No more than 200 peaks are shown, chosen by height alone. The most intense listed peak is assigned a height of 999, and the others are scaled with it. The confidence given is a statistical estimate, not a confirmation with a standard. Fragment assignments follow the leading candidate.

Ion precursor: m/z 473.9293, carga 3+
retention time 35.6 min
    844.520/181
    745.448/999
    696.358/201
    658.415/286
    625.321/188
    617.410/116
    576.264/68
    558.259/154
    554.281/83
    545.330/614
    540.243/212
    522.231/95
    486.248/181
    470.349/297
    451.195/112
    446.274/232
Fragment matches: 545.330 = y5; 658.415 = y6 +I; 745.448 = y7 +S; 844.520 = y8 +V; 576.264 = b7; 558.259 = b7-H2O
Suggested sequence: SSAASTAVSIVDAIK (fairly confident, 90%)
Modified residues: none
Monoisotopic mass: 1418.7617 Da
Explained intensity: 57%
Bonds covered: 4 of 14
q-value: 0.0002

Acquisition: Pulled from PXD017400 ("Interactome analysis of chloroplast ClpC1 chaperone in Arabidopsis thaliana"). Organism of origin: Arabidopsis thaliana. Enzymatic digestion was performed using trypsin. The instrument used was Q Exactive.